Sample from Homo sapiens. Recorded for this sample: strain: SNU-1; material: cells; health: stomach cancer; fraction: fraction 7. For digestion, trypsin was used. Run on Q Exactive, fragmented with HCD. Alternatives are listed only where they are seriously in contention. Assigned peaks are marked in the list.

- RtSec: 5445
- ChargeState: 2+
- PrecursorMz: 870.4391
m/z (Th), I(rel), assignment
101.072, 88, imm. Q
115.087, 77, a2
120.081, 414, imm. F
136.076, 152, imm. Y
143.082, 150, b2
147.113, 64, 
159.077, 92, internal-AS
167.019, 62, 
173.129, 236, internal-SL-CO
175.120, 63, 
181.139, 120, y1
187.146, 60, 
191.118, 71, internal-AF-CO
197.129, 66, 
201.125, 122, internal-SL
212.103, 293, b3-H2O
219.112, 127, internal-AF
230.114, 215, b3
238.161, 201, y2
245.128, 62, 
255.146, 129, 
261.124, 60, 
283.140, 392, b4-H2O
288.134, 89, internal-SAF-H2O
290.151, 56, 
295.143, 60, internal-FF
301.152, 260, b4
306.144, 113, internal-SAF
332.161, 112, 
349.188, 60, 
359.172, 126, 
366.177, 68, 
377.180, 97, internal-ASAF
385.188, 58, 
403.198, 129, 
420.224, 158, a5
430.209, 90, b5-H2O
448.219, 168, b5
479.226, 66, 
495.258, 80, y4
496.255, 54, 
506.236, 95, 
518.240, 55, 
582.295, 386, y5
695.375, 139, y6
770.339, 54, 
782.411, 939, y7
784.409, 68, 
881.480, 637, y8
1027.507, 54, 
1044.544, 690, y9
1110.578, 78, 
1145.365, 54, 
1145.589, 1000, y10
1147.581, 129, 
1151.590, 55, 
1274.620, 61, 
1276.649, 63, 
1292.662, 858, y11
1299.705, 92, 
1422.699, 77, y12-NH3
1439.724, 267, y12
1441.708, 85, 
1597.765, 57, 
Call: AASAFFTYVSLSQEGR(+6) - 0.99
Calculated monoisotopic mass: 1738.8622 Da
Cleavages seen: 13 of 15
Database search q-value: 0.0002
Protein match: Cytosolic acyl coenzyme A thioester hydrolase (ACOT7, O00154)
Location: 325-340
Precursor neutral mass: 1738.864 Da
Order taken from the database: Q13-E14